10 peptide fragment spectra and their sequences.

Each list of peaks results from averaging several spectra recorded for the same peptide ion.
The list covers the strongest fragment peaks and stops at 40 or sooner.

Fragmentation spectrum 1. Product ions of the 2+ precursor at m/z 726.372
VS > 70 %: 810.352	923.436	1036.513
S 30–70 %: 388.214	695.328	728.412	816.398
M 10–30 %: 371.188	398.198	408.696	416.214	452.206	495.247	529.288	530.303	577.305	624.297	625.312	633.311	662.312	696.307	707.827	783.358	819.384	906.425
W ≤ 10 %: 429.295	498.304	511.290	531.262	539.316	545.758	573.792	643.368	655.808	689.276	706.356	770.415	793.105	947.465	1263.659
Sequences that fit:
1. TSNILLDAEYNAK [very strong]
Modified residues: none
Order not fixed by the main ion series: T1-S2, N3-I4, Y10-K13
Fragment annotation: a4 at 388.214, b4-H2O at 398.198, b4 at 416.214, y4 at 495.247, b5-H2O at 511.290, b5 at 529.288, y5 at 624.297, y6 at 695.328, y7 at 810.352, y8-NH3 at 906.425, y8 at 923.436, y9 at 1036.513, y11 at 1263.659

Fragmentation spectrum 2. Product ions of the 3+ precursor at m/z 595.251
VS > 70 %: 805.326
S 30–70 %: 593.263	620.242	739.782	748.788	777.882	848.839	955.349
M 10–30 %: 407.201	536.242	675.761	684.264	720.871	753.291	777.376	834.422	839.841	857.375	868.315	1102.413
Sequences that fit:
1. SSLEQHFSDC(cam)GEMTR [very strong]
Modified residues: carbamidomethylation on C10
Order not fixed by the main ion series: S2-L3, M13-R15
Fragment annotation: y3 at 407.201, y4 at 536.242, y5 at 593.263, y10++ at 620.242, y11-NH3++ at 675.761, y11++ at 684.264, y12-H2O++ at 739.782, y12++ at 748.788, y6 at 753.291, y14-H2O++ at 839.841, y14++ at 848.839, y7 at 868.315, y8 at 955.349, y9 at 1102.413

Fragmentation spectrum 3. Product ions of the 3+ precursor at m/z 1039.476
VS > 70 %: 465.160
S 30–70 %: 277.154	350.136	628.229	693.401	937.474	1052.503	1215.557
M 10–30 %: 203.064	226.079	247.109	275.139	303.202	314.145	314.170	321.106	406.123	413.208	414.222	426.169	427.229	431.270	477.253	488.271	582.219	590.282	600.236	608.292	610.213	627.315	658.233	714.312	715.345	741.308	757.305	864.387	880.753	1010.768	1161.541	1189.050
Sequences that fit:
1. SDFDYLAQNVYKEDGGVYDEDYVQKR [strong]
Modified residues: none
Order not fixed by the main ion series: S1-D2, A7-V17, E20-D21, Y22-V23, Q24-R26
Fragment annotation: b2 at 203.064, int. YL at 277.154, int. AQN at 314.145, b3 at 350.136, int. AQNV at 413.208, int. FDY at 426.169, int. LAQN at 427.229, y3 at 431.270, b4 at 465.160, a5 at 600.236, y9++ at 608.292, b5-H2O at 610.213, b5 at 628.229, y5 at 693.401, b12-NH3++ at 714.312, b6 at 741.308, b15-H2O++ at 864.387, y7 at 937.474, y8 at 1052.503, y9 at 1215.557

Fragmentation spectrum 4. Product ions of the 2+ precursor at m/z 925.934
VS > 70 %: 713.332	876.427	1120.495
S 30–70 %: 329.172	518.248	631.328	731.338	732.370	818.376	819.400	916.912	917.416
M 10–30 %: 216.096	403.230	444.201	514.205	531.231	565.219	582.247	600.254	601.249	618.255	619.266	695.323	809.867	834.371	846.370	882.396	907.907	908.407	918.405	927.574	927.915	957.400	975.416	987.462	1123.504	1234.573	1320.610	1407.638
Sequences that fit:
1. SQIDSSIDEGSTLDEVR [very strong]
Modified residues: none
Order not fixed by the main ion series: E15-R17
Fragment annotation: b2 at 216.096, b3 at 329.172, y3 at 403.230, b4 at 444.201, b5-NH3 at 514.205, y4 at 518.248, b5 at 531.231, b6-H2O at 600.254, b6-NH3 at 601.249, b6 at 618.255, b6 13C at 619.266, y5 at 631.328, y13-H2O++ at 695.323, b7-H2O at 713.332, b7 at 731.338, y6 at 732.370, y15-NH3++ at 809.867, y15++ at 818.376, y7 at 819.400, b8 at 846.370, y8 at 876.427, y16++ at 882.396, p-H2O++ at 916.912, p-NH3++ at 917.416, b9-H2O at 957.400, b9 at 975.416, y9-H2O at 987.462, y10 at 1120.495, y12 at 1320.610, y13 at 1407.638

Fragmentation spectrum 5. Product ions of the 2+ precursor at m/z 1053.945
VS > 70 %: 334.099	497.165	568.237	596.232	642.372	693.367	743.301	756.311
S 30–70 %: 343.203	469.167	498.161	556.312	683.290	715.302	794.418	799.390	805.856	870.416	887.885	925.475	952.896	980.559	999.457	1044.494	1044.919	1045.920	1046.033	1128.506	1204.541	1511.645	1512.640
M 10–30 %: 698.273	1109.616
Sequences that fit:
1. SDMYVFC(cam)C(cam)SYTHNVAPR [very strong]
Modified residues: carbamidomethylation on C7 and carbamidomethylation on C8
Order not fixed by the main ion series: S1-D2, S9-Y10, N13-V14, A15-R17
Fragment annotation: b3 at 334.099, y3 at 343.203, a4 at 469.167, b4 at 497.165, b4 13C at 498.161, y5 at 556.312, a5 at 568.237, b5 at 596.232, y6 at 693.367, a6 at 715.302, b6 at 743.301, y12++ at 756.311, y7 at 794.418, y13++ at 805.856, y15++ at 952.896, y9 at 1044.494, p-H2O++ at 1044.919, y10 at 1204.541, y12 at 1511.645, y12 13C at 1512.640

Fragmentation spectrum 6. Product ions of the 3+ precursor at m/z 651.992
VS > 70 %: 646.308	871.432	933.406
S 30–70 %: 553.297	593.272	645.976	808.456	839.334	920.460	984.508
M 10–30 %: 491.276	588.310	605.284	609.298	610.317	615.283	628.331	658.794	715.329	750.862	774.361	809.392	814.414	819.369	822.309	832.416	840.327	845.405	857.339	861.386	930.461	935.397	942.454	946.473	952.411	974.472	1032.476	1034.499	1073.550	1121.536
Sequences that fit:
1. QHAC(cam)VSSSIIGWHSTVGK [strong]
Modified residues: carbamidomethylation on C4
Order not fixed by the main ion series: H2-A3, C4-S8, S14-K18
Fragment annotation: y5 at 491.276, y17+++ at 609.298, y6-H2O at 610.317, y6 at 628.331, p-H2O+++ at 645.976, p-NH3+++ at 646.308, y15++ at 809.392, y7 at 814.414, b8-H2O at 839.334, b8-NH3 at 840.327, b8 at 857.339, y8 at 871.432, b9-H2O at 952.411, y9 at 984.508

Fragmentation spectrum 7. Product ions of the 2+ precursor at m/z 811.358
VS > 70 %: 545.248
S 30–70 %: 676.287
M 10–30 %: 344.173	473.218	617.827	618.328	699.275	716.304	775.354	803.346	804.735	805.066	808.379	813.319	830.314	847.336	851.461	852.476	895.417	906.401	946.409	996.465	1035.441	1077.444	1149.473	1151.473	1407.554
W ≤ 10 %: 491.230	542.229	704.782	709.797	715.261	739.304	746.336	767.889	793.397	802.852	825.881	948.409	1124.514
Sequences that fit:
1. TLEENEMVMPGDEK [very strong]
Modified residues: none
Order not fixed by the main ion series: T1-L2, P10-K14
Fragment annotation: b3 at 344.173, b4 at 473.218, y5 at 545.248, y6 at 676.287, b6-NH3 at 699.275, b6 at 716.304, y7 at 775.354, b7-NH3 at 830.314, b7 at 847.336, y8 at 906.401, b8 at 946.409, y9 at 1035.441, b9 at 1077.444, y10 at 1149.473, y12 at 1407.554

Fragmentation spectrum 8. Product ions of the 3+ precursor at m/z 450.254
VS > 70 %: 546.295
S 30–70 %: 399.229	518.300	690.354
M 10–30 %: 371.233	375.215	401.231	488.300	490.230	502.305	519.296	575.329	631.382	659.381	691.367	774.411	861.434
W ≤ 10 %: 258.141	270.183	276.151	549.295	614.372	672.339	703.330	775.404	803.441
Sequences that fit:
1. RIEFLDSLVEK [very strong]
Modified residues: none
Order not fixed by the main ion series: R1-I2, E10-K11
Fragment annotation: y2-H2O at 258.141, b2 at 270.183, y2 at 276.151, a3 at 371.233, y3 at 375.215, b3 at 399.229, y4 at 488.300, a4 at 518.300, a4 13C at 519.296, b4 at 546.295, y5 at 575.329, a5 at 631.382, b5 at 659.381, y6-H2O at 672.339, y6 at 690.354, y6 13C at 691.367, b6 at 774.411, b6 13C at 775.404, y7 at 803.441, b7 at 861.434

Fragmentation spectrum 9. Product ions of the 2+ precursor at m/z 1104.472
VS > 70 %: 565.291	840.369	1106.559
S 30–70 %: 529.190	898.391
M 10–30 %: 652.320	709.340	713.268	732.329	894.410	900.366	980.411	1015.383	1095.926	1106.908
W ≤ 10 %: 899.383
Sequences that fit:
1. SYYDPSSVDGNENAGSPAYSK [strong]
Modified residues: none
Order not fixed by the main ion series: S1-D4, P5-S6, S7-V8, D9-E12, N13-A14, P17-K21
Fragment annotation: b4 at 529.190, y5 at 565.291, y6 at 652.320, y7 at 709.340, b6 at 713.268, y17++ at 840.369, y9 at 894.410, b8 at 899.383, p-NH3++ at 1095.926

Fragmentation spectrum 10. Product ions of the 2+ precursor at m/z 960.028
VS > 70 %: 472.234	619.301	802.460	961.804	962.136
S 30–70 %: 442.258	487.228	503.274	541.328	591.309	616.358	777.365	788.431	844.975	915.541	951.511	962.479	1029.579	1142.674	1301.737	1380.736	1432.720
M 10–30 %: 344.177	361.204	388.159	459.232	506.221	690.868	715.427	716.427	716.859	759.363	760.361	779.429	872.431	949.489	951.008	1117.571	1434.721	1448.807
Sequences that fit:
1. TEIQFGTLNLSVLNLEK [very strong]
Modified residues: none
Order not fixed by the main ion series: T1-E2, G6-T7, N14-K17
Fragment annotation: b3 at 344.177, int. TLNL at 442.258, b4 at 472.234, y4 at 503.274, a5 at 591.309, y5 at 616.358, b5 at 619.301, y6 at 715.427, b7-H2O at 759.363, b7 at 777.365, y14-H2O++ at 779.429, y14++ at 788.431, y7 at 802.460, y15++ at 844.975, b8-H2O at 872.431, y8 at 915.541, p-H2O++ at 951.008, p-NH3++ at 951.511, y9 at 1029.579, b10 at 1117.571, y10 at 1142.674

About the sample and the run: The sample originates from Zea mays. Precursors were fragmented using CID.